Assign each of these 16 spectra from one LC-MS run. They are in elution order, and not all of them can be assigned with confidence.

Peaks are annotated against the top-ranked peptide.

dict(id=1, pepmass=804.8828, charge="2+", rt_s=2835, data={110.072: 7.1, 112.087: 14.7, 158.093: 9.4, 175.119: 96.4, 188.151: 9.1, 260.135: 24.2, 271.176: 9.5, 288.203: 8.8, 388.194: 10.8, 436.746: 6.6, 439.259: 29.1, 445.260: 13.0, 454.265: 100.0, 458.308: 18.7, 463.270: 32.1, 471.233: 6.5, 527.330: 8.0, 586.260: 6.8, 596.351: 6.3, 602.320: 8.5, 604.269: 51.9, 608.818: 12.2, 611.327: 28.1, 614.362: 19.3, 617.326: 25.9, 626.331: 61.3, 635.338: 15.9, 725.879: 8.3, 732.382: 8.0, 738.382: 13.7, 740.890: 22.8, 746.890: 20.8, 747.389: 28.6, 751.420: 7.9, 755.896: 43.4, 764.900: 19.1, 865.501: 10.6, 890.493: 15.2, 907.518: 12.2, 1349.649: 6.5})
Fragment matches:
175.119	y1 +R
288.203	y2 +I
458.308	y4 +GI
260.135	b1 +(+144.10)-D
388.194	b3 +AG
604.269	b5 +TD
158.093	y1-NH3
271.176	y2-NH3
527.330	y5-H3PO4
614.362	y6-H3PO4
907.518	y8-H3PO4
454.265	y8-H3PO4(2+)
626.331	y12-H3PO4(2+)
471.233	b4-H2O
586.260	b5-H2O
755.896	precursor-H3PO4(2+)
110.072	imm. H
112.087	imm. R-NH3
Rank 1: (+144.10)-DAGTDHRSS(+79.97)GIIR
Confidence: fairly high, 85%
Runners-up: (+144.10)-DAGTDHRS(+79.97)SGIIR (very low, 10%)

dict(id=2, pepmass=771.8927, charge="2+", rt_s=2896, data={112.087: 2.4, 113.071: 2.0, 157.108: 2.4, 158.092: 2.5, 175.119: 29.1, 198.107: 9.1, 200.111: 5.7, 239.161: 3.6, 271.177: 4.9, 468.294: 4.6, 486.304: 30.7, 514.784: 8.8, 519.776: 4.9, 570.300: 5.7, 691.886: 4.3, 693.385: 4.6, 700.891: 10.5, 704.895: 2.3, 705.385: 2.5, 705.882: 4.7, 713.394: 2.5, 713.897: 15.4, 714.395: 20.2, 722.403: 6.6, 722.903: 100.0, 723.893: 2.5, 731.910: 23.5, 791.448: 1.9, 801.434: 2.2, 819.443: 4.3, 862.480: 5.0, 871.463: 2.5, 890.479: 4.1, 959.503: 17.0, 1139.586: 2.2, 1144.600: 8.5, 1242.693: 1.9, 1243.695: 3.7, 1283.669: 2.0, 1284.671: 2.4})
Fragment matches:
175.119	y1 +R
486.304	y4 +PTL
819.443	b7
890.479	b8 +A
157.108	y1-H2O
158.092	y1-NH3
271.177	y2-NH3
468.294	y4-H2O
713.394	y7-H3PO4
871.463	y9-H3PO4
1144.600	y12-H3PO4
714.395	b6-H2O
801.434	b7-H2O
959.503	b9-H3PO4
791.448	a7
862.480	a8
722.903	precursor-H3PO4(2+)
112.087	imm. R-NH3
Rank 1: (+144.10)-RTATSASAS(+79.97)PTLR
Confidence: high, 99%

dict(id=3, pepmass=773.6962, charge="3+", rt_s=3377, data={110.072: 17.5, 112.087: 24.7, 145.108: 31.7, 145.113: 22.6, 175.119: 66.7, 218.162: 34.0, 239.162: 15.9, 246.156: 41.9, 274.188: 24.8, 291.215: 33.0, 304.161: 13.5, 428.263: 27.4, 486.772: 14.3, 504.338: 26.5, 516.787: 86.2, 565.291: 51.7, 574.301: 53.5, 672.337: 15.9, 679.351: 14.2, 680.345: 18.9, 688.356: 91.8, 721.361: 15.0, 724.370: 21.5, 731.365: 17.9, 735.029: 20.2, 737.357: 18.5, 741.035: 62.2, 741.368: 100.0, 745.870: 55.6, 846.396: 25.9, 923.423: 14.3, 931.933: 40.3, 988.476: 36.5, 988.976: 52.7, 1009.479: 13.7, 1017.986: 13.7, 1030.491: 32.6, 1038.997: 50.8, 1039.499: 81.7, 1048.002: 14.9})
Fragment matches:
175.119	y1 +R
504.338	y3 +K(+144.10)G
516.787	y7(2+)
574.301	y8(2+) +D
688.356	y10(2+) +VE
745.870	y11(2+) +D
246.156	b1 +(+144.10)-T
565.291	y8-H2O(2+)
679.351	y10-H2O(2+)
737.357	y11-NH3(2+)
931.933	y15-H3PO4(2+)
988.476	y16-H3PO4(2+)
428.263	b3-H3PO4
731.365	b6-H3PO4
846.396	b7-H3PO4
218.162	a1
741.035	precursor-H3PO4(3+)
112.087	imm. R-NH3
145.108	tag ion
741.368	precursor-H3PO4(3+)+i
988.976	y16-H3PO4(2+)+i
Rank 1: (+144.10)-TLS(+79.97)TSDDVEDRENEK(+144.10)GR
Confidence: fairly high, 85%
Runners-up: (+144.10)-TLST(+79.97)SDDVEDRENEK(+144.10)GR (very low, 10%); (+144.10)-TLSTS(+79.97)DDVEDRENEK(+144.10)GR (very low, 5%)

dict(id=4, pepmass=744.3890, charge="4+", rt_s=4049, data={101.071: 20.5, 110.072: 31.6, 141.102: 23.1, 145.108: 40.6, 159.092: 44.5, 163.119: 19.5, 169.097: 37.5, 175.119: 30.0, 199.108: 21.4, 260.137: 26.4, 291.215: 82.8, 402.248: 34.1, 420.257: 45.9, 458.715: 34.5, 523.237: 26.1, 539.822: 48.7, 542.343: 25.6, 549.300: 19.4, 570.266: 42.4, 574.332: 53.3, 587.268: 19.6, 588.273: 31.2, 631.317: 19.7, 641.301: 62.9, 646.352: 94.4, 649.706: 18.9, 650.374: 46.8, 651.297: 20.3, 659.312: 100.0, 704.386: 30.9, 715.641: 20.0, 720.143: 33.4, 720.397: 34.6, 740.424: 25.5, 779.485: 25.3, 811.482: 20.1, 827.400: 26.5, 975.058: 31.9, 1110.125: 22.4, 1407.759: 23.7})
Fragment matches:
291.215	y1 +K(+144.10)
420.257	y2 +E
779.485	y4 +SK(+144.10)
539.822	y7(2+) +PTT
260.137	b1 +(+144.10)-D
588.273	b5
659.312	b6 +A
827.400	b8 +PA
402.248	y2-H2O
574.332	y8-H3PO4(2+)
704.386	y10-H3PO4(2+)
975.058	y14-H3PO4(2+)
570.266	b5-H2O
641.301	b6-H2O
631.317	a6
141.102	internal AP-CO
169.097	internal AP
199.108	internal TP
542.343	internal PTK(+144.10)A
145.108	tag ion
Rank 1: (+144.10)-DGPSSAPATPTK(+144.10)APYS(+79.97)PTTSK(+144.10)EK(+144.10)
Confidence: high, 98%

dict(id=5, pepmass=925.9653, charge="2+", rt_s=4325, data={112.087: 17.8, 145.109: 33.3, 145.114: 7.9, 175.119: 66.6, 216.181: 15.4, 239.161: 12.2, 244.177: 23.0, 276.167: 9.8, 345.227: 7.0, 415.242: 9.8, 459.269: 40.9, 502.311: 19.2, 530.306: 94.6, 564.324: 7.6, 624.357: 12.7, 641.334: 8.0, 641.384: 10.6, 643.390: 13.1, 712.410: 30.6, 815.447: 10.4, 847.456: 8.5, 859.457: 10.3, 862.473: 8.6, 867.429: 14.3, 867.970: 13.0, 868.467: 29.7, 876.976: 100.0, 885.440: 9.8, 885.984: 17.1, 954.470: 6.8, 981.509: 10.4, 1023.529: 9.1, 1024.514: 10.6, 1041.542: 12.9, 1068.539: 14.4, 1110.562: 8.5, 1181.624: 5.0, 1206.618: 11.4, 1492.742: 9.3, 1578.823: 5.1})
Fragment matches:
175.119	y1 +R
641.384	y6
815.447	y8 +SS
1041.542	y10 +PE
244.177	b1 +(+144.10)-V
345.227	b2 +T
459.269	b3 +N
530.306	b4 +A
643.390	b5 +I
624.357	y6-NH3
1023.529	y10-H2O
1024.514	y10-NH3
1110.562	y11-H3PO4
712.410	b6-H3PO4
1578.823	b15-H3PO4
216.181	a1
502.311	a4
876.976	precursor-H3PO4(2+)
112.087	imm. R-NH3
145.109	tag ion
Rank 1: (+144.10)-VTNAIS(+79.97)PESSPGVGRR
Confidence: high, 99%

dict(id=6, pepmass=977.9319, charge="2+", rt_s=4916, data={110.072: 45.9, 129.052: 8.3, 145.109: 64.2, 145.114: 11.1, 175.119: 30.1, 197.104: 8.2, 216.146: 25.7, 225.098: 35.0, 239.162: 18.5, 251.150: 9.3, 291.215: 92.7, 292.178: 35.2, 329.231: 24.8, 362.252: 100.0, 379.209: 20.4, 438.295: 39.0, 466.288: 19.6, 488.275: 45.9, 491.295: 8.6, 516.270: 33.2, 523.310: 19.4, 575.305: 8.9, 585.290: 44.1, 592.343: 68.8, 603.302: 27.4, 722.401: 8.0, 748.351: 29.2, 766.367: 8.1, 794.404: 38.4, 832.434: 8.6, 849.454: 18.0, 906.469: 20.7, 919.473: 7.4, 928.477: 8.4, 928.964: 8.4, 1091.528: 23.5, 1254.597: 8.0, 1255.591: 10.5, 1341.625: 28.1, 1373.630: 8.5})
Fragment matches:
291.215	y1 +K(+144.10)
362.252	y2 +A
491.295	y3 +E
592.343	y4 +T
794.404	y6 +SD
292.178	b1 +(+144.10)-F
379.209	b2 +S
516.270	b3 +H
603.302	b4 +S
766.367	b5 +Y
1091.528	y9-H3PO4
1254.597	y10-H3PO4
1341.625	y11-H3PO4
585.290	b4-H2O
748.351	b5-H2O
488.275	a3
575.305	a4
197.104	internal SH-CO
225.098	internal SH
110.072	imm. H
145.109	tag ion
1255.591	y10-H3PO4+i
Rank 1: (+144.10)-FSHSYLS(+79.97)DSDTEAK(+144.10)
Confidence: fairly high, 90%

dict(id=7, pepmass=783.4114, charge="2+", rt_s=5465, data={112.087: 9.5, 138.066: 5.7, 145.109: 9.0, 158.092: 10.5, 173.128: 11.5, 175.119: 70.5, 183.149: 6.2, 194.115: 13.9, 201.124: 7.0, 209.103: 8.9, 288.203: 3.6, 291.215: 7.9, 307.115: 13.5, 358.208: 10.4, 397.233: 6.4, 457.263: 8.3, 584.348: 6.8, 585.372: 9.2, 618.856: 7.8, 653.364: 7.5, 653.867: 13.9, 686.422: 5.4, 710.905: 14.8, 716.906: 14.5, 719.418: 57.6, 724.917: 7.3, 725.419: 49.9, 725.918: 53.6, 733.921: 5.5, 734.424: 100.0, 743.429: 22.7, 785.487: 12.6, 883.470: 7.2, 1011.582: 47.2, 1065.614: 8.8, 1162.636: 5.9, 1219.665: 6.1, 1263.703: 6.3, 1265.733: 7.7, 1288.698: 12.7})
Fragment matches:
175.119	y1 +R
288.203	y2 +L
585.372	y5 +PIS
686.422	y6 +T
785.487	y7 +V
1011.582	y9 +PE
584.348	y10(2+) +R
158.092	y1-NH3
358.208	y3-NH3
618.856	y11-H3PO4(2+)
457.263	b3-H3PO4
883.470	b7-H3PO4
734.424	precursor-H3PO4(2+)
173.128	internal VT-CO
201.124	internal VT
112.087	imm. R-NH3
145.109	tag ion
Rank 1: (+144.10)-SS(+79.97)RPEVTPISLR
Confidence: medium, 70%
Runners-up: (+144.10)-S(+79.97)SRPEVTPISLR (very low, 25%)

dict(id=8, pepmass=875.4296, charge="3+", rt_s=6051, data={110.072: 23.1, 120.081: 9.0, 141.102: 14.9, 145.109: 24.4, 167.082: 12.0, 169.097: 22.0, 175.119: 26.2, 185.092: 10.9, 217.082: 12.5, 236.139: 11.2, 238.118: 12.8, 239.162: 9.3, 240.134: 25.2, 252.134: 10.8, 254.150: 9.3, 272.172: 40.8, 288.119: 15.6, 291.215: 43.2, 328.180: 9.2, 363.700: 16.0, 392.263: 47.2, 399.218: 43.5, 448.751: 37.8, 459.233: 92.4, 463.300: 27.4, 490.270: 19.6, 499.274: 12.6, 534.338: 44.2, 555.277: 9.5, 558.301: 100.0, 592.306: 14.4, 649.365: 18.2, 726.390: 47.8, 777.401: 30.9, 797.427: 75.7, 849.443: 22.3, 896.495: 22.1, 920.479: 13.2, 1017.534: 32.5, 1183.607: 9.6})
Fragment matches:
291.215	y1 +K(+144.10)
392.263	y2 +T
463.300	y3 +A
534.338	y4 +A
649.365	y5 +D
849.443	y7 +AE
920.479	y8 +A
1017.534	y9 +P
459.233	b3 +(+144.10)-QAD
558.301	b4 +V
726.390	b6 +PA
797.427	b7 +A
896.495	b8 +V
1183.607	b11 +TDA
141.102	internal PA-CO
169.097	internal PA
217.082	internal TD
240.134	internal PAA
288.119	internal TDA
555.277	internal PAAVTD
145.109	tag ion
Rank 1: (+144.10)-QADVPAAVTDAAATT(+79.97)PAAEDAATK(+144.10)
Confidence: medium, 75%
Runners-up: (+144.10)-QADVPAAVTDAAAT(+79.97)TPAAEDAATK(+144.10) (very low, 20%)

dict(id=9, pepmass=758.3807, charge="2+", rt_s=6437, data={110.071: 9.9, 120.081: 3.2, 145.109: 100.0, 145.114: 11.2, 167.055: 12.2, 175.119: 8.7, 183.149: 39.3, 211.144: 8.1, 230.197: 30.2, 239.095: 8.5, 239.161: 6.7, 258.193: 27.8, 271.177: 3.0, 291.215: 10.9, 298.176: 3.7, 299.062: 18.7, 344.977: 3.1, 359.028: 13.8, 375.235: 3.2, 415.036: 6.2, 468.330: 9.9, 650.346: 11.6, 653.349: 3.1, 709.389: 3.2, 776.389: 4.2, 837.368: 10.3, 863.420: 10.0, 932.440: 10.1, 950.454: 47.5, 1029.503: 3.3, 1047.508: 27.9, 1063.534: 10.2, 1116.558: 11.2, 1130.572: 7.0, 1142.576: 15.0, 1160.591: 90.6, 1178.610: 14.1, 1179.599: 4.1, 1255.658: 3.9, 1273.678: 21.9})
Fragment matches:
375.235	y3 +SRI
650.346	y6 +TSS
258.193	b1 +(+144.10)-L
468.330	b3 +PI
271.177	y2-NH3
776.389	y8-H3PO4
863.420	y9-H3PO4
950.454	y10-H3PO4
1063.534	y11-H3PO4
1160.591	y12-H3PO4
1130.572	b11-H3PO4
230.197	a1
709.389	precursor-H3PO4(2+)
298.176	internal PIS
145.109	tag ion
Rank 1: (+144.10)-LPISSGS(+79.97)TSSSRI
Confidence: low, 60%
Runners-up: (+144.10)-LPISS(+79.97)GSTSSSRI (very low, 25%)

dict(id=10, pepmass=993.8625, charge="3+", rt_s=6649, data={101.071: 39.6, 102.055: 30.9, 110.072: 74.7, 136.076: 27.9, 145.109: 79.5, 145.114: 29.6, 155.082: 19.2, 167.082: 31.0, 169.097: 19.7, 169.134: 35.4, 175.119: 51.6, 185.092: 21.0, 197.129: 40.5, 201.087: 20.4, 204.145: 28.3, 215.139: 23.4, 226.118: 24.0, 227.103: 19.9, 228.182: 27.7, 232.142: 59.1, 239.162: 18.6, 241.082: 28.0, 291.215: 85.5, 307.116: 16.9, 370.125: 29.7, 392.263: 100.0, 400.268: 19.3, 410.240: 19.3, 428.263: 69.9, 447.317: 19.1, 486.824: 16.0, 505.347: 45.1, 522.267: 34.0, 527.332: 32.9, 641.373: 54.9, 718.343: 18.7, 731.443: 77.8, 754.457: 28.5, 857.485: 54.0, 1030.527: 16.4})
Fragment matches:
291.215	y1 +K(+144.10)
392.263	y2 +T
505.347	y3 +I
731.443	y5 +PE
232.142	b1 +(+144.10)-S
428.263	b3 +PV
527.332	b4 +V
641.373	b5 +N
754.457	b6 +L
857.485	y7-H3PO4
204.145	a1
400.268	a3
169.134	internal PV-CO
197.129	internal PV
215.139	internal IT
227.103	internal PE
410.240	internal PVVN
101.071	imm. Q
102.055	imm. E
145.109	tag ion
Rank 1: (+144.10)-SPVVNLPDK(+144.10)TTGASQLQGS(+79.97)PEITK(+144.10)
Confidence: fairly high, 90%

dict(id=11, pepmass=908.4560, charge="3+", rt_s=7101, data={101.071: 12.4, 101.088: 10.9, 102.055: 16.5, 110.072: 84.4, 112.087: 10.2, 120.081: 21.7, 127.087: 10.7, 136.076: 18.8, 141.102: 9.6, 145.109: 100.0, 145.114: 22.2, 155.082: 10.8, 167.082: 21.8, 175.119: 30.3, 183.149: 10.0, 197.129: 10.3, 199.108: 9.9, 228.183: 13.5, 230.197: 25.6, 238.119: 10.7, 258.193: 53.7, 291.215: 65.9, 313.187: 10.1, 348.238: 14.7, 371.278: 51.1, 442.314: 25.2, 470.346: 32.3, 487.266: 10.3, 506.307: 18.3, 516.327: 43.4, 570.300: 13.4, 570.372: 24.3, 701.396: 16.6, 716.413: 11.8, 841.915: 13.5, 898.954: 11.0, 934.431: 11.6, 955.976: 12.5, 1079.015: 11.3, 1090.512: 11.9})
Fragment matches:
291.215	y1 +K(+144.10)
516.327	y3 +PQ
258.193	b1 +(+144.10)-L
371.278	b2 +I
470.346	b3 +V
716.413	b5 +MD
841.915	y14-H3PO4(2+)
230.197	a1
101.071	imm. Q
102.055	imm. E
112.087	imm. R-NH3
145.109	tag ion
Rank 1: (+144.10)-LIVMDNLGPEQERDTGQS(+79.97)PQK(+144.10)
Confidence: medium, 80%
Runners-up: (+144.10)-LIVMDNLGPEQERDT(+79.97)GQSPQK(+144.10) (very low, 5%)

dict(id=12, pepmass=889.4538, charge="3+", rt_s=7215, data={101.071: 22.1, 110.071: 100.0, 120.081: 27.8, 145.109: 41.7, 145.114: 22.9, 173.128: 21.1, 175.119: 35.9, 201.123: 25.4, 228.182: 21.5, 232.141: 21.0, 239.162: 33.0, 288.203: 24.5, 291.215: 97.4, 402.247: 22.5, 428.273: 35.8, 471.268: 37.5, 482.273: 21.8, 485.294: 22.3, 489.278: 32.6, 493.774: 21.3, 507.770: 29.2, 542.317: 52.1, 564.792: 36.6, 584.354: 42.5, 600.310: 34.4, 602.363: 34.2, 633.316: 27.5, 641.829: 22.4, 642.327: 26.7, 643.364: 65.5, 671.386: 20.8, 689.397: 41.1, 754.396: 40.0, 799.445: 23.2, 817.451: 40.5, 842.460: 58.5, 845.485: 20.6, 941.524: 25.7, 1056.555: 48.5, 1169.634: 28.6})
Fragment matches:
291.215	y1 +K(+144.10)
428.273	y2 +H
485.294	y3 +G
542.317	y4 +G
643.364	y5 +T
842.460	y7 +AQ
941.524	y8 +V
471.268	y8(2+)
1056.555	y9 +D
1169.634	y10 +L
232.141	b1 +(+144.10)-S
402.247	b3 +LG
489.278	b4 +S
602.363	b5 +L
689.397	b6 +S
817.451	b7 +Q
754.396	y6-NH3
584.354	b5-H2O
671.386	b6-H2O
799.445	b7-H2O
173.128	internal SL-CO
201.123	internal SL
101.071	imm. Q
110.071	imm. H
145.109	tag ion
Rank 1: (+144.10)-SLGSLSQGS(+79.97)ANATVLDVAQTGGHK(+144.10)
Confidence: high, 99%

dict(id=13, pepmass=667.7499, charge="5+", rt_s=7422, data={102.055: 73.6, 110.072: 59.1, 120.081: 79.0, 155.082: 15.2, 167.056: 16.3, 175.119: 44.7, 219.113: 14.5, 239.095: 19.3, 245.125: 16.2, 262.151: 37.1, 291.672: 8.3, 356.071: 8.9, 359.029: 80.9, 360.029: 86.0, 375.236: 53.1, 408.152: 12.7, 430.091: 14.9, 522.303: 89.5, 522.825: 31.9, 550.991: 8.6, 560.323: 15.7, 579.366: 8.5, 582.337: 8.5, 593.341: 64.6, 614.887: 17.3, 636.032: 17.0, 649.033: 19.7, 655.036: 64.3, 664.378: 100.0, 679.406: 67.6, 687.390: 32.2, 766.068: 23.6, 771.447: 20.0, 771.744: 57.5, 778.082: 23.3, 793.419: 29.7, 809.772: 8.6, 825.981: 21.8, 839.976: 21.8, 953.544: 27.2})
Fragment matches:
175.119	y1 +R
262.151	y2 +S
375.236	y3 +L
522.303	y4 +F
593.341	y5 +A
664.378	y6 +A
793.419	y7 +E
522.825	b5(2+)
579.366	b6(2+) +L
614.887	b7(2+) +A
679.406	b8(2+) +E
771.447	b10(2+) +PS
839.976	b11(2+) +H
560.323	b11(3+)
953.544	b13(2+) +LN
636.032	b13(3+)
655.036	b14(3+) +G
687.390	b15(3+) +P
245.125	y2-NH3
155.082	internal GP
219.113	internal AF
102.055	imm. E
110.072	imm. H
120.081	imm. F
Rank 1: (+144.10)-K(+144.10)EK(+144.10)PELAEPSHLNGPSS(+79.97)DLEAAFLSR
Confidence: low, 50%
Runners-up: (+144.10)-K(+144.10)EK(+144.10)PELAEPSHLNGPS(+79.97)SDLEAAFLSR (low, 45%)

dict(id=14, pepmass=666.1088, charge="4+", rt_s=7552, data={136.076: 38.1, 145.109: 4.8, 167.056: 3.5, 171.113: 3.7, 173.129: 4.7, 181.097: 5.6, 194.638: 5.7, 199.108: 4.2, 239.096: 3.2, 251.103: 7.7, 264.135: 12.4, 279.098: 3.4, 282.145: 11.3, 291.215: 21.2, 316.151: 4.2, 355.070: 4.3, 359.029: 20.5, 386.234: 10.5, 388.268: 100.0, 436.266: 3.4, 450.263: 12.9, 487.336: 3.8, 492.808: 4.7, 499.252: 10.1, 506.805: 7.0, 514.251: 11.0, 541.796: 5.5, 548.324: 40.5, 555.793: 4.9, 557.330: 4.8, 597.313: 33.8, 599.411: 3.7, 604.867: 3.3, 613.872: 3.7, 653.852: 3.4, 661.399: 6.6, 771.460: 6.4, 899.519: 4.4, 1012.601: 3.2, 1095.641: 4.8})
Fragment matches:
291.215	y1 +K(+144.10)
388.268	y2 +P
194.638	y2(2+)
487.336	y3 +V
661.399	y5 +SS
499.252	b6(2+)
555.793	b7(2+) +I
599.411	b3-H3PO4
771.460	b5-H3PO4
386.234	b5-H3PO4(2+)
899.519	b6-H3PO4
450.263	b6-H3PO4(2+)
1012.601	b7-H3PO4
506.805	b7-H3PO4(2+)
557.330	b8-H3PO4(2+)
597.313	b8-H2O(2+)
613.872	b9-H3PO4(2+)
653.852	b9-H2O(2+)
171.113	internal PT-CO
181.097	internal PT-H2O
199.108	internal PT
251.103	internal YS
279.098	internal DY
316.151	internal TVD
514.251	internal PTTVD
136.076	imm. Y
145.109	tag ion
Rank 1: (+144.10)-K(+144.10)LS(+79.97)GDQITLPTTVDYSSVPK(+144.10)
Confidence: high, 99%

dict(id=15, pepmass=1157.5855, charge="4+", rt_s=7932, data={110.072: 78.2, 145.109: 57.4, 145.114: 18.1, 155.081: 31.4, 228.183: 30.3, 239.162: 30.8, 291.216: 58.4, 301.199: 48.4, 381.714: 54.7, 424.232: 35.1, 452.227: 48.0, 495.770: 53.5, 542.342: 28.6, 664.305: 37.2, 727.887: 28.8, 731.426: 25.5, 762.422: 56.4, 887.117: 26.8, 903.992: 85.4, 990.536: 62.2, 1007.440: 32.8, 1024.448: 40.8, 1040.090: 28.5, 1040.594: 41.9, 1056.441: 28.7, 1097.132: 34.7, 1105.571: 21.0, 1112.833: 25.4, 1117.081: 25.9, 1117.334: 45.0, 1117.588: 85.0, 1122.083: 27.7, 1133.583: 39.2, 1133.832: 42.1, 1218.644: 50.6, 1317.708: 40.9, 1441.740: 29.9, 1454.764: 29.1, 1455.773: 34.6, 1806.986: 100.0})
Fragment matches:
291.216	y1 +K(+144.10)
762.422	y5
381.714	y5(2+)
990.536	y7 +ID
495.770	y7(2+)
1105.571	y8 +D
1218.644	y9 +I
1317.708	y10 +V
1454.764	y11 +H
727.887	y11(2+)
1806.986	y15
903.992	y15(2+)
1040.090	y16(2+) +K(+144.10)
731.426	y17(3+) +L
1040.594	y25(3+)
452.227	b3 +(+144.10)-GSY
664.305	b5-CH4SO
1007.440	b8-CH4SO
1056.441	b17-H3PO4(2+)
424.232	a3
155.081	internal PG
110.072	imm. H
145.109	tag ion
1455.773	y11+i
Rank 1: (+144.10)-GSYM(+15.99)EVEDNRS(+79.97)QVETEDLILK(+144.10)PGVVHVIDIDRGEEK(+144.10)
Confidence: low, 40%
Runners-up: (+144.10)-GSYM(+15.99)EVEDNRSQVET(+79.97)EDLILK(+144.10)PGVVHVIDIDRGEEK(+144.10) (very low, 25%); (+144.10)-GS(+79.97)YM(+15.99)EVEDNRSQVETEDLILK(+144.10)PGVVHVIDIDRGEEK(+144.10) (very low, 20%)

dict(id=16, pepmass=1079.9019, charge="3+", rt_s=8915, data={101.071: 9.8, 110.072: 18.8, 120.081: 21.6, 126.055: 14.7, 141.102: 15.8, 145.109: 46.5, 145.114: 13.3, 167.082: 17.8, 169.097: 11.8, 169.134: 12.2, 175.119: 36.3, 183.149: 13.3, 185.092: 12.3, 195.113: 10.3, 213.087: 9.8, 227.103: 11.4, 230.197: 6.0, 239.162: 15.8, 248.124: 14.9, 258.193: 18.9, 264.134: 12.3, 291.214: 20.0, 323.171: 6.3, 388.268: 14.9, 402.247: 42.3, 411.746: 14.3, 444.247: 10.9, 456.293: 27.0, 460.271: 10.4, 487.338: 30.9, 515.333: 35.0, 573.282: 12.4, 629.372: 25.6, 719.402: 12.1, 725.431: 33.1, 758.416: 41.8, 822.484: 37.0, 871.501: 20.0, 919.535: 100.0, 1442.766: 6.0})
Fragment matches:
175.119	y1 +R
456.293	y4 +PLA
725.431	y7 +PTA
822.484	y8 +P
411.746	y8(2+)
919.535	y9 +P
460.271	y9(2+)
258.193	b1 +(+144.10)-L
402.247	b3 +SG
515.333	b4 +I
629.372	b5 +N
758.416	b6 +E
871.501	b7 +I
719.402	b12-H3PO4(2+)
230.197	a1
487.338	a4
141.102	internal AP-CO
167.082	internal SP-H2O
169.097	internal AP
185.092	internal SP
195.113	internal PP
120.081	imm. F
145.109	tag ion
Rank 1: (+144.10)-LSGINEIPRPFS(+79.97)PPVTSNTSPPPTAPLAR
Confidence: medium, 75%
Runners-up: (+144.10)-LSGINEIPRPFSPPVTSNTS(+79.97)PPPTAPLAR (very low, 10%)

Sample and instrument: Taxon: Mus musculus. The study asks how type I interferon (IFN-α) changes protein phosphorylation in the brain. Primary mouse microglia and astrocytes were treated with IFN-α for 0, 5, 15 and 30 min, and cerebella of transgenic GIFN39 mice with brain-targeted IFN-α production were compared with wild-type mice. Conditions were multiplexed with isobaric labels, and peptides were split into phospho-enriched and non-phosphorylated populations with HILIC fractionation. Urea/thiourea lysis, reduction/alkylation, trypsin digestion, 4-plex iTRAQ labelling, phosphopeptide enrichment into single, multi and non-phosphorylated pools, offline HILIC fractionation (10 fractions), DDA on Q Exactive Plus. Sample conditions: material: primary astrocytes; extract: singly phosphorylated peptides; fraction: 2. The digesting enzyme was trypsin.